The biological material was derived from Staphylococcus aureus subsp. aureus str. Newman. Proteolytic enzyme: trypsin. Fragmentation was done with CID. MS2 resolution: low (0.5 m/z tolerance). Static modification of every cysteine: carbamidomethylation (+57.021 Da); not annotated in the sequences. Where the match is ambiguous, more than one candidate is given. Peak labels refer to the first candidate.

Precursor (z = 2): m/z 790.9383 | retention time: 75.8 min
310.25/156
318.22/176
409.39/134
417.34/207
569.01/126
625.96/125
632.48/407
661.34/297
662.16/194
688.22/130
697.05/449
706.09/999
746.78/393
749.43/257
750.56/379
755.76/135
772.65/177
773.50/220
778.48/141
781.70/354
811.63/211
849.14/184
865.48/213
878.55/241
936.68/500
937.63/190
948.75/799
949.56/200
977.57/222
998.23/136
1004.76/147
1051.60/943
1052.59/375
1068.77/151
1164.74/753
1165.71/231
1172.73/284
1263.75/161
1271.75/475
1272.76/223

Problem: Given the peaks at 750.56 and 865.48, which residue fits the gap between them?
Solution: The two peaks differ by 114.92; this matches aspartate (D), residue mass 115.03.

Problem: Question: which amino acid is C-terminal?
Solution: K = lysine.

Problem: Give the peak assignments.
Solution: 706.09 y12^2 | 1051.60 y9 | 1164.74 y10 | 936.68 y8 | 1271.75 b12 | 632.48 y11^2 | 750.56 y6 | 1052.59 y9 iso1 | 781.70 p-H2O^2 | 1172.73 b11 | 1165.71 y10 iso1 | 1272.76 b12 iso1 | 865.48 y7 | 417.34 b4 | 937.63 y8 iso1 | 318.22 b3 | 1263.75 y11 | 310.25 y2 | 755.76 y13^2 | 409.39 y3

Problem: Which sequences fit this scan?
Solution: AVFVLDADNKVVYK (99%)

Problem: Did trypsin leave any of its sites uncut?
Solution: Uncut after K10; total 1.

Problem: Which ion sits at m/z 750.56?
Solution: The signal at m/z 750.56 corresponds to y6, namely the last 6 residues (NKVVYK), charge 1+.

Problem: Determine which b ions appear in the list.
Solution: b3, b4, b11 and b12.

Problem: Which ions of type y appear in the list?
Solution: y2, y3, y6, y7, y8, y9, y10, y11, y12 and y13.